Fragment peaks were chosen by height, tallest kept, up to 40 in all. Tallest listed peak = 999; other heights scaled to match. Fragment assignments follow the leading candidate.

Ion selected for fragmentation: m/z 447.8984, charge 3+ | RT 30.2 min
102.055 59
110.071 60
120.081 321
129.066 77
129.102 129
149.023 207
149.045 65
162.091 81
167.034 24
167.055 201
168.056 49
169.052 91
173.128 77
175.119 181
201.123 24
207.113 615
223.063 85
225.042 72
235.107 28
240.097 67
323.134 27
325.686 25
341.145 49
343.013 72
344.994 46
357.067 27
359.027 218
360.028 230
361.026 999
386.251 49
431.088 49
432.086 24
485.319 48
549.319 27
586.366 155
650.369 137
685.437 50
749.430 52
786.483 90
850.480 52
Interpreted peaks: 102.055 imm. E; 120.081 imm. F; 175.119 y1+; 207.113 a2+; 235.107 b2+; 325.686 y5++; 386.251 y3-CH4SO+; 485.319 y4-CH4SO+; 549.319 y4+; 586.366 y5-CH4SO+; 650.369 y5+; 685.437 y6-CH4SO+; 749.430 y6+; 786.483 y7-CH4SO+; 850.480 y7+
Candidate peptides: {"SFEQTVTVM[+15.9949]KR": "near certain, 99%"}
PTMs: oxidation on M9 | Intensity explained: 38% | Observed mass: 1340.673 Da

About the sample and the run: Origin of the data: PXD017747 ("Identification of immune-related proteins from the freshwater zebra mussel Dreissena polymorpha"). The material is from Dreissena polymorpha. Protein digestion was performed with trypsin. Note that the instrument was Q Exactive HF.